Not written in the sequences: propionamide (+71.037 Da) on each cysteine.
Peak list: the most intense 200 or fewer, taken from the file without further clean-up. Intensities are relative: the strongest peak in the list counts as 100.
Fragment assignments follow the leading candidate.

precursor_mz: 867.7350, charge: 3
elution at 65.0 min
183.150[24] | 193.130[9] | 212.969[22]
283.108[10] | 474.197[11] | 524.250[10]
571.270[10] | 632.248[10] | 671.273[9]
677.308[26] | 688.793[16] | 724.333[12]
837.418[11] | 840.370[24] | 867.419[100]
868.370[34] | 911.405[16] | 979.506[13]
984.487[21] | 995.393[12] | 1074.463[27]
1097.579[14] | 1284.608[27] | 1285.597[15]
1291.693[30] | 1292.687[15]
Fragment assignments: 724.33 y6+, 837.42 y7+ +I, 984.49 y8+ +F, 1097.58 y9+ +L, 995.39 b8+, 632.25 b11++ +PGN, 688.79 b12++ +L, 571.27 b5-CH4SO+
Hits:
1. HHVM(+15.99)NDMNPGNLQLFINAYNSR	low
2. HHVMNDM(+15.99)NPGNLQLFINAYNSR	very low
The site of the modification is ambiguous.
Species: Bos taurus | Observed mass: 2600.183 Da
Probable second peptide in the scan: SAM(+15.99)SVQSSLVM(+15.99)YPIYAYGSEEQK [z=3] - 677.31 y6+, 840.37 y7+, 911.41 y8+, 1284.61 y11+

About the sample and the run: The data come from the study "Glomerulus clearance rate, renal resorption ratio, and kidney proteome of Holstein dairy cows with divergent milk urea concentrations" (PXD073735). The origin of the sample is Bos taurus. Recorded for this sample: strain: German Holstein; material: kidney cortex and medulla; medium: total mixed ration, 15% crude protein. Cleaved with trypsin. The instrument used was Q Exactive HF.